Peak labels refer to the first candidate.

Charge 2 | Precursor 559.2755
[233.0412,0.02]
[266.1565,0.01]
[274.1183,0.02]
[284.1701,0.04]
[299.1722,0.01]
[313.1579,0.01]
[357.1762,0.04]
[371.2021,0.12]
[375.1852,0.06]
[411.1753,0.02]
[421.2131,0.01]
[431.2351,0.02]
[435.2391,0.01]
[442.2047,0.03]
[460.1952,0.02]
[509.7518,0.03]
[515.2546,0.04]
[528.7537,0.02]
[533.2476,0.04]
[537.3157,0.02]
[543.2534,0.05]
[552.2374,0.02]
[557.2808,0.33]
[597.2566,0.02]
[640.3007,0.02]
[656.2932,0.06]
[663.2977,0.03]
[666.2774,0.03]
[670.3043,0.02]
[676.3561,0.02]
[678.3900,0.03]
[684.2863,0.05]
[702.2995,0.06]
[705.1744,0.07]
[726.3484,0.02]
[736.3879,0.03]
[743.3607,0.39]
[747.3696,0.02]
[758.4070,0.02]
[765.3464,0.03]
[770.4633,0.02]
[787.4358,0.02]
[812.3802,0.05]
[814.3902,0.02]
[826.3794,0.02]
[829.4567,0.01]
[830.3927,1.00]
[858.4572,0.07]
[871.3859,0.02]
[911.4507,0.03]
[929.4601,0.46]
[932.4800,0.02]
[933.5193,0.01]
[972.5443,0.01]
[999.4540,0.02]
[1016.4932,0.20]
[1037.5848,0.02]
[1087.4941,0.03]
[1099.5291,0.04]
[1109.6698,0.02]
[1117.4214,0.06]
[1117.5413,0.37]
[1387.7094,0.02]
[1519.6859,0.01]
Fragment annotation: 274.1183 int. SW, 284.1701 y2, 357.1762 b4-H2O, 371.2021 y3, 375.1852 b4, 411.1753 int. WSH, 460.1952 int. SWW, 543.2534 b5-H2O, 557.2808 y4, 597.2566 int. WWSH, 743.3607 y5, 812.3802 y6-H2O, 830.3927 y6, 911.4507 y7-H2O, 929.4601 y7, 1016.4932 y8, 1117.5413 precursor
Top candidate: TSVSWWSHK, very strong
PTMs: none
Calculated mass: 1116.5352 Da
Mass error: +1.1 ppm
Cleavages seen: 7 of 8
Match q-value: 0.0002
Source protein: Eukaryotic translation initiation factor 3 subunit B (Eif3b, Q8JZQ9)
Taxon: Mus musculus
Neutral mass: 1116.536 Da
Cleavage: one end was not made by the enzyme
Residues whose order the peaks leave open: H8-K9

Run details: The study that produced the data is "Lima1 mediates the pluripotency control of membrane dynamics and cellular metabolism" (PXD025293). Organism: Mus musculus. Sample conditions: treatment: proximity-dependent biotinylation of Lima1 interactors; extract: anti-biotin antibody enrichment of biotinylated peptides. The proteins had been digested by trypsin. Run on timsTOF Pro. Multiply charged fragments may be listed at their singly charged m/z, since the data were charge-deconvoluted.